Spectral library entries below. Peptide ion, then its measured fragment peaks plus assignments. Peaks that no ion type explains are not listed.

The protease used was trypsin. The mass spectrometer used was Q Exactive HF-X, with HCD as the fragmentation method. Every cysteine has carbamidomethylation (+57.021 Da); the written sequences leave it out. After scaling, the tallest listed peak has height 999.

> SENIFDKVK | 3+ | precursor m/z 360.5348
120.083	999	F immonium
130.088	37	y1-17
147.115	62	y1
189.090	64	a2
217.085	28	b2
489.310	29	y4
636.380	58	y5
Confidence: 95%

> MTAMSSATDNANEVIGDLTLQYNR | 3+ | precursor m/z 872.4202
102.057	60	E immonium
104.055	66	M immonium
136.078	57	Y immonium
171.115	87	int(IG)
175.121	153	y1
185.168	71	int(VI-28)
205.104	57	a2
213.163	60	int(VI)
215.088	81	b2-18
215.143	68	int(LT)
226.085	52	int(NE-18)
233.099	123	b2
244.097	162	int(NE)
270.185	186	int(VIG)
286.128	139	b3-18
289.166	154	y2
304.136	225	b3
343.167	56	int(NEV)
435.177	101	b4
452.231	292	y3
522.216	64	b5
580.292	349	y4
662.270	76	b7-18
680.288	52	b7
693.378	333	y5
794.427	456	y6
907.515	206	y7
1022.545	235	y8
1061.562	63	y9-18
1062.539	81	y9-17
1079.563	999	y9
1192.649	608	y10
1324.527	185	b13
1423.615	60	b14
Confidence: 99%

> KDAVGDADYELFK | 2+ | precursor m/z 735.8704
101.109	92	a1
102.057	55	E immonium
120.083	392	F immonium
129.104	999	y1-18
130.088	159	y1-17
136.078	175	Y immonium
147.115	377	y1
157.099	71	int(VG)
226.122	221	b2-18
227.105	83	b2-17
244.133	326	b2
276.175	74	y2-18
294.185	417	y2
297.160	61	b3-18
298.143	87	b3-17
315.171	185	b3
386.246	149	a4
396.231	42	b4-18
407.271	180	y3
414.238	151	b4
532.741	79	b10(2+)
536.318	76	y4
586.293	108	b6
699.381	203	y5
726.864	87	parent-18(2+)
727.360	129	parent-17(2+)
772.358	137	b8
814.409	58	y6
885.448	163	y7
935.421	60	b9
1000.478	76	y8
1057.498	566	y9
1064.469	244	b10
1156.568	159	y10
1177.554	180	b11
1227.606	215	y11
1324.624	69	b12
1342.637	237	y12
Confidence: 99%

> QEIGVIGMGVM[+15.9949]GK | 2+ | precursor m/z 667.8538
101.073	125	a1
129.104	244	y1-18
130.088	89	y1-17
147.115	197	y1
185.167	78	int(VI-28)
187.110	999	y2-17
204.137	102	y2
213.163	103	int(VI)
230.117	194	a2
240.102	166	b2-18
241.085	93	b2-17
258.112	366	b2
351.174	146	y3
353.188	66	b3-18
354.170	129	b3-17
371.197	106	b3
410.207	65	b4-18
411.193	339	b4-17
507.269	153	y5
509.281	104	b5-18
510.266	119	b5-17
631.333	186	y7-64
638.308	60	y6
658.848	267	parent-18(2+)
659.339	208	parent-17(2+)
695.331	446	y7
744.414	197	y8-64
808.417	401	y8
900.511	96	y10-64
964.509	214	y10
1013.596	90	y11-64
1077.592	155	y11
Confidence: 99%